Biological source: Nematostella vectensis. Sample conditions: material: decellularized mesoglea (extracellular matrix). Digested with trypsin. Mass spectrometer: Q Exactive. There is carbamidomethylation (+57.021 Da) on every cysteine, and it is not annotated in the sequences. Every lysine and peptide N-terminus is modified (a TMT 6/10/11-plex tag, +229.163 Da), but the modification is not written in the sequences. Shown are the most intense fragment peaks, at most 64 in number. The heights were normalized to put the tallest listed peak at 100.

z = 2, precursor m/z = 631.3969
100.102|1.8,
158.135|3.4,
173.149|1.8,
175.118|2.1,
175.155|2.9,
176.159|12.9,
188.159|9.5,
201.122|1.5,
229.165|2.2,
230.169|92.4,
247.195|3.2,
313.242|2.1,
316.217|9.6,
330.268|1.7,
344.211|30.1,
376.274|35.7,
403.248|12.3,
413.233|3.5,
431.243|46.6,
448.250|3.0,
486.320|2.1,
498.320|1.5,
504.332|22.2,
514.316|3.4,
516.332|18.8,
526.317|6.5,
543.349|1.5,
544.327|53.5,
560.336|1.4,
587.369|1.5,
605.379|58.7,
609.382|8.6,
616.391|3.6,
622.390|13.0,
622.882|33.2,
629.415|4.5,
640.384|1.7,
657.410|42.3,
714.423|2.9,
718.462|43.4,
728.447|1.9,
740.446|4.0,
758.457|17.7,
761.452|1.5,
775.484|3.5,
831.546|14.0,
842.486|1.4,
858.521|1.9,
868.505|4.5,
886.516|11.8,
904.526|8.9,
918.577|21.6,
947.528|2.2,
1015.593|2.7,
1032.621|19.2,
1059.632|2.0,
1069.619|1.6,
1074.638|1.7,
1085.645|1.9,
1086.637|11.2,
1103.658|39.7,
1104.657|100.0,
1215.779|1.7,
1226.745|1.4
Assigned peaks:
376.274 y1
504.332 y2
605.379 y3
718.462 y4
831.546 y5
918.577 y6
344.211 b1
431.243 b2
544.327 b3
657.410 b4
758.457 b5
886.516 b6
486.320 y2-H2O
587.369 y3-H2O
413.233 b2-H2O
526.317 b3-H2O
640.384 b4-NH3
740.446 b5-H2O
868.505 b6-H2O
316.217 a1
403.248 a2
516.332 a3
629.415 a4
858.521 a6
622.390 prec-H2O++
622.882 prec-NH3++
201.122 int(SI)
230.169 intact tag
Best hit: NSIITQK (99%)
Mods: only the fixed ones
Chemical formula: C50[13C]8H102N12[15N]2O16
Backbone bonds with an ion: 6 of 6
Protein match: Sodium/potassium-transporting ATPase subunit alpha (NEMVEDRAFT_v1g245490, A7SII2)
Location: 978-984
Species: Nematostella vectensis
Neutral mass: 1260.779 Da
Order taken from the database: none